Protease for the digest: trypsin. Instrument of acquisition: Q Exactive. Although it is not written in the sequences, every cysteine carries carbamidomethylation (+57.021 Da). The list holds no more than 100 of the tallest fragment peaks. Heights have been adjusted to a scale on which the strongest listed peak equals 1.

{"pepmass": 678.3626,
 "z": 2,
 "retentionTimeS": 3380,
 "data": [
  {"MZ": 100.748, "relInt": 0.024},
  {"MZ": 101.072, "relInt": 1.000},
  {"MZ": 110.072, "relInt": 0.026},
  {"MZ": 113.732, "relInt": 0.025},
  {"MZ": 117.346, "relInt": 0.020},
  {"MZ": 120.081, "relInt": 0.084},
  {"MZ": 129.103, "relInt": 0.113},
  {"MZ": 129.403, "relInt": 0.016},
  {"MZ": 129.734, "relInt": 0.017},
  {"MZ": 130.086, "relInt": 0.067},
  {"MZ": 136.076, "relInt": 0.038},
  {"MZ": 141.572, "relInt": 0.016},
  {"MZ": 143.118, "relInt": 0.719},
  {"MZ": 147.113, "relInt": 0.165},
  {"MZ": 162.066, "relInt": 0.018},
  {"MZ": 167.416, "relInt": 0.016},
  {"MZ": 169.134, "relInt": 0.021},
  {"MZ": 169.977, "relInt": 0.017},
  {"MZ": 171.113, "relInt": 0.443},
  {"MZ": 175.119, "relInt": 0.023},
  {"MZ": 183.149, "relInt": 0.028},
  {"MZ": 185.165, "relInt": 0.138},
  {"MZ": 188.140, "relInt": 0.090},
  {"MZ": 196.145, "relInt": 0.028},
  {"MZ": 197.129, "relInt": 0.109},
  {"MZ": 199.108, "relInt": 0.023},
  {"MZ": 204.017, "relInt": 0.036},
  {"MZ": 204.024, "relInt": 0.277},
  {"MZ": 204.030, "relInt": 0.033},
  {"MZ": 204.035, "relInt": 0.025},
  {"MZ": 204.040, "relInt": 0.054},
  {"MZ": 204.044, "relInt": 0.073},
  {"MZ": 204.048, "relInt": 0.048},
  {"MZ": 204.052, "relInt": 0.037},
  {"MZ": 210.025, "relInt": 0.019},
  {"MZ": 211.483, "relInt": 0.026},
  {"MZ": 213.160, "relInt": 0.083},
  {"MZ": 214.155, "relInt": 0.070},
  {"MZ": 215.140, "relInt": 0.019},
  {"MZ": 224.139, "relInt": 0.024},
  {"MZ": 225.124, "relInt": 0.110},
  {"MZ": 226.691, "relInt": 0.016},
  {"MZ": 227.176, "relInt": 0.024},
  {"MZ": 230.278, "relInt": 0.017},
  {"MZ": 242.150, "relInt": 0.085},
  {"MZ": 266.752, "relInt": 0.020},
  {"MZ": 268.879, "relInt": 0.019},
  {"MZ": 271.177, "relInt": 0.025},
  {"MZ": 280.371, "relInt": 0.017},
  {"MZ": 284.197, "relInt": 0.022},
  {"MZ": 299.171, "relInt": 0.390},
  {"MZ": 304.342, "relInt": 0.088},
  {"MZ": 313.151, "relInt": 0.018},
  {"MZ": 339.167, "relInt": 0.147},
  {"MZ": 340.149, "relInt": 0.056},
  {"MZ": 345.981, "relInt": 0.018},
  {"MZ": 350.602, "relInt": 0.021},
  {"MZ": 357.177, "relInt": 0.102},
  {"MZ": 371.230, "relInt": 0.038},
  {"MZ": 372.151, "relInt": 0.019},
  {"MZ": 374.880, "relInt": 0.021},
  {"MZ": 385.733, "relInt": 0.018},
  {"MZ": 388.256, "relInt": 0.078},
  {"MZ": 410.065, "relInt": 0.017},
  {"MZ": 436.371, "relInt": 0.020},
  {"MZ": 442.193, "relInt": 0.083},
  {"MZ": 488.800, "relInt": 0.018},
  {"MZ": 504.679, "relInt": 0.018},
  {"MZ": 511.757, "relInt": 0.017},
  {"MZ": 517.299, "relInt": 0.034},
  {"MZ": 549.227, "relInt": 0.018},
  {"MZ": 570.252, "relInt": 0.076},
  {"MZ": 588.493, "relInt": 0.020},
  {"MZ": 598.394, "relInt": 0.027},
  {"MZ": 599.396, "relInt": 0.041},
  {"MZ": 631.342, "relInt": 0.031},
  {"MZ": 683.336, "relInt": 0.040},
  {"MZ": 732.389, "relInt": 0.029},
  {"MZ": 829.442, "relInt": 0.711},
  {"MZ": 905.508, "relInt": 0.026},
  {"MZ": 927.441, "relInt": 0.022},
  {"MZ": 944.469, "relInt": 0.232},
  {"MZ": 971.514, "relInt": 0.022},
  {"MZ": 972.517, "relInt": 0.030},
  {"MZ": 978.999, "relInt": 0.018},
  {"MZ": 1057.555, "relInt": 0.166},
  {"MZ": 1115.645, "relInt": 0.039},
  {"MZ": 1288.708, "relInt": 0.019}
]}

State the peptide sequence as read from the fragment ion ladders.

The precursor, m/z 678.3626 with charge state 2+, has neutral mass 1354.711 Da.

y ladder, read from the C-terminal end, beginning with water plus a proton (19.018):
y1 147.113: +128.095 = K
y3 388.256: +241.143 = possibly L/I + Q (order not shown)
y4 517.299: +129.043 = E
y5 631.342: +114.043 = N
y6 732.389: +101.047 = T
y7 829.442: +97.053 = P
y8 944.469: +115.027 = D
y9 1057.555: +113.086 = L/I
Last y -> MH+ (whole peptide): 298.16 = a gap (residues unknown)

The b ions, taken from the N-terminus, build up from a proton (1.007):
b2 171.113: +170.106 = possibly A + V, or G + L/I (order not shown)
b3 299.171: +128.058 = Q

Partial sequence: <gap 170.106>QLDPTNE<gap 241.143>K. I and L are not distinguished.

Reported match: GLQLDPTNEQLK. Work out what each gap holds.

170.106: GL, 170.106 by calculation
241.143: QL, 241.143 by calculation
Calculated mass 1354.709 Da; observed 1354.711 Da.

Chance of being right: 0.99
Explained peaks: 147.113 (y1); 388.256 (y3); 517.299 (y4); 631.342 (y5); 732.389 (y6); 829.442 (y7); 944.469 (y8); 1057.555 (y9); 171.113 (b2); 299.171 (b3); 129.103 (y1-H2O); 130.086 (y1-NH3); 371.230 (y3-NH3); 927.441 (y8-NH3); 143.118 (a2); 271.177 (a3); 199.108 (internal PT); 214.155 (internal LQ-CO); 242.150 (internal LQ); 313.151 (internal PTN); 357.177 (internal QLD); 372.151 (internal NEQ); 442.193 (internal PTNE); 570.252 (internal PTNEQ); 683.336 (internal PTNEQL); 101.072 (immonium Q)